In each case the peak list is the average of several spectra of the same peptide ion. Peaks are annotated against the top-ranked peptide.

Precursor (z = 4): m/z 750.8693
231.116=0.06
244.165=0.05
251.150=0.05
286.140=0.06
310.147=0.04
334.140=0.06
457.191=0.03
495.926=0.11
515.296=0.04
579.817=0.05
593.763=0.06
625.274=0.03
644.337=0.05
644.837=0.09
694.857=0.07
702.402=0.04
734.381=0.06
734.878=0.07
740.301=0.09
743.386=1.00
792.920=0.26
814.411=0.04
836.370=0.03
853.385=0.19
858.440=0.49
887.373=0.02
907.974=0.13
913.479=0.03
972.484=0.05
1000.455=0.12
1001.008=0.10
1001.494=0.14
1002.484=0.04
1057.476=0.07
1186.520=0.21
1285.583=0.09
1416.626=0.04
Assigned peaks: y(13)^2 = 743.386 | y(15)^2 = 858.440 | y(14)^2 = 792.920 | b(10) = 1186.520 | b(7) = 853.385 | y(18)^2 iso1 = 1001.494 | y(16)^2 = 907.974 | b(8) = 1000.455 | y(13)^3 = 495.926 | y(18)^2 = 1001.008 | b(6) = 740.301 | b(11) = 1285.583 | b(9) = 1057.476 | y(13)-NH3^2 = 734.878 | internal FGE = 334.140 | internal GEV = 286.140 | b(10)^2 = 593.763 | internal VM = 231.116 | y(13)-H2O^2 = 734.381 | b(2) = 251.150 | b(12) = 1416.626 | b(5) = 625.274
Peptide call: LHNMEDLFGEVMVP(ox)TEEVVEIRGGQR [0.85]
Modifications: oxidation on P14
Formula: C128H206N36O43S2
Theoretical neutral mass: 2999.4481 Da
Share of listed intensity explained: 84%
Cleavages seen: 10 of 25
Source protein: Transcription termination/antitermination protein NusG (nusG, P0AFG0)
Order not fixed by the main ion series: L1-H2, N3-E5, P14-R26

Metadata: organism=Escherichia coli. Ions fragmented via HCD.